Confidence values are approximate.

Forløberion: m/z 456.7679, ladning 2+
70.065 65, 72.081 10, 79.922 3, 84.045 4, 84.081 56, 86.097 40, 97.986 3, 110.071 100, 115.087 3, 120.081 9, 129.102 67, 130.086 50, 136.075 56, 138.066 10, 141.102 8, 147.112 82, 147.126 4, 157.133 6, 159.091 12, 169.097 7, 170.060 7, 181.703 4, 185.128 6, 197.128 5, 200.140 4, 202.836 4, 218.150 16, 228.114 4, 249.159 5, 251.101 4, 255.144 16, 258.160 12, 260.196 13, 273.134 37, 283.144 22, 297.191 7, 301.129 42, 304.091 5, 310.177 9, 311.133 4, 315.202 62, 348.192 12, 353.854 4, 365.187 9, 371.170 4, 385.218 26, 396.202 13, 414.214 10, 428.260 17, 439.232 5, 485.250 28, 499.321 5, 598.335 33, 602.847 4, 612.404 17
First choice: HYIALPAK
Certainty: likely, 65%
Also possible: HYLALPAK, unlikely, 30%
The I/L forms fit the peaks equally well.
Measured neutral mass: 911.521 Da
Fragment ions (first sequence):
70.065 → immonium P
84.081 → immonium K-NH3
86.097 → immonium L/I
110.071 → immonium H
129.102 → y1-H2O
130.086 → y1-NH3
136.075 → immonium Y
141.102 → internal-PA-CO
147.112 → y1
157.133 → internal-IA-CO
169.097 → internal-PA
185.128 → internal-IA
200.140 → y2-H2O
218.150 → y2
273.134 → a2
297.191 → y3-H2O
301.129 → b2
315.202 → y3
348.192 → b6++
396.202 → b3-H2O
414.214 → b3
485.250 → b4
499.321 → y5
598.335 → b5
612.404 → y6

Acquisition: This one is from Maribacter sp. MAR_2009_72. Conditions of this sample: strain: MAR_2009_72 (DSM 29384); material: cells; medium: HaHa_100V with 0.3 g/L casamino acids; treatment: galactose; dose: 2 g/L; time: harvest at OD600 0.25. Digestion enzyme: trypsin. Instrument = Q Exactive HF; fragmentation = HCD.